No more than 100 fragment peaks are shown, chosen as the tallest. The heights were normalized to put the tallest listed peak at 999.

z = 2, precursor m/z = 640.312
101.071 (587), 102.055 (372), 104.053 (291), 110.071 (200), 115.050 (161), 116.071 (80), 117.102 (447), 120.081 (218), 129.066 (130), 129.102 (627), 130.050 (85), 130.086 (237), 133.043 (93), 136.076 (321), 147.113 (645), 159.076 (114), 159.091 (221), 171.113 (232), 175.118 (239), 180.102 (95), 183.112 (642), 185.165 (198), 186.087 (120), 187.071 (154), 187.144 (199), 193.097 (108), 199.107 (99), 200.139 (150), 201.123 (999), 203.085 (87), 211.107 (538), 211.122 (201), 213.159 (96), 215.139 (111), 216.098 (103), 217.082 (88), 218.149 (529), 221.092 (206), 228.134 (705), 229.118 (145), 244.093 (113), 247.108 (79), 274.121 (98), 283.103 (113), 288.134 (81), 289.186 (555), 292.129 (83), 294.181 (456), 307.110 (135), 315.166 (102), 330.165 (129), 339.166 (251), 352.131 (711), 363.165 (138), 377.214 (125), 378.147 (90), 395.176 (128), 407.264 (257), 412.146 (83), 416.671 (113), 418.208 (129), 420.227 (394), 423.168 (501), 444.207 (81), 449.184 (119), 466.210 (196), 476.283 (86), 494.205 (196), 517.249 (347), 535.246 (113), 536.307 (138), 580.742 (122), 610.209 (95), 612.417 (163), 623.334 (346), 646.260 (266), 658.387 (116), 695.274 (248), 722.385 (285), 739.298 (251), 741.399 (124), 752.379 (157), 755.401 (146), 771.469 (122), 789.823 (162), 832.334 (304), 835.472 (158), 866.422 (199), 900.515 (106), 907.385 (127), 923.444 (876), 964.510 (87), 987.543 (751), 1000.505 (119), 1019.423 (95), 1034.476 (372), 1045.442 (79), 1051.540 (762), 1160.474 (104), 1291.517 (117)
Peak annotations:
147.113  y1
294.181  y2
407.264  y3
536.307  y4
623.334  y5
752.379  y6
866.422  y7
923.444  y8
229.118  b2
129.102  y1-H2O
130.086  y1-NH3
1034.476  y9-NH3
517.249  y9-H2O^2
211.107  b2-H2O
339.166  b3-H2O
102.055  a1
201.123  a2
330.165  int. SEL
101.071  immonium Q
120.081  immonium F
Sequences that fit: {"EVQGNESELFK": "confident, 99%"}
Modified residues: none
Elemental formula: C55H86N14O21
Matched intensity: 33%
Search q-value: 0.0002

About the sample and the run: Biological source: Actinia fragacea. Sample conditions: material: nematocysts; extract: SDT buffer protein extract, trypsin digest. Digestion of the proteins employed trypsin. Which instrument? Q Exactive HF.